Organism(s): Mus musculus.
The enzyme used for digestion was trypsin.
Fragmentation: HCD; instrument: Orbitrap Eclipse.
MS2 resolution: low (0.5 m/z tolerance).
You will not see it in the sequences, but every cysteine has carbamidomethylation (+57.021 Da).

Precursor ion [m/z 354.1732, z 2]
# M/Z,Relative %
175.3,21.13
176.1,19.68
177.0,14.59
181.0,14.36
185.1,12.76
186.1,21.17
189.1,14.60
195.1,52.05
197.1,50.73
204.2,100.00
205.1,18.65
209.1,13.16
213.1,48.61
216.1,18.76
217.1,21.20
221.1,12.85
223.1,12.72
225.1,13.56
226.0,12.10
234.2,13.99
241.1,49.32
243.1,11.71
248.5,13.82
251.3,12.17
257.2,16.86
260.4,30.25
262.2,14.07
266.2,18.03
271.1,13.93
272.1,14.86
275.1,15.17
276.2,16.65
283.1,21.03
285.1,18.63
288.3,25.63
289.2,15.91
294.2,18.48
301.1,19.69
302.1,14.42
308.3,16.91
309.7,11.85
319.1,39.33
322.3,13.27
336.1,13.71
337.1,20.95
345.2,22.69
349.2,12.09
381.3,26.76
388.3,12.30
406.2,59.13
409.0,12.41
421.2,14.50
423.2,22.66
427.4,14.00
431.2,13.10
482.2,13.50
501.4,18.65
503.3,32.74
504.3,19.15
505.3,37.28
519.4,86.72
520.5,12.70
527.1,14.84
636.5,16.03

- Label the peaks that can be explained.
  189.1: b2 | 204.2: y2 | 260.4: y5(2+) | 319.1: y3 | 345.2: p-H2O(2+) | 388.3: y4-H2O | 406.2: y4 | 519.4: y5 | 520.5: y5 M+1

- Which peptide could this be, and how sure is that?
  - GMLSDGK (fairly high, 85%)

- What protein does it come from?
  Peptidyl-prolyl cis-trans isomerase FKBP5 (Fkbp5, Q64378), residues 59 to 65.

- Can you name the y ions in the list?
  y2, y3, y4 and y5.

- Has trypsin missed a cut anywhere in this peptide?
  No.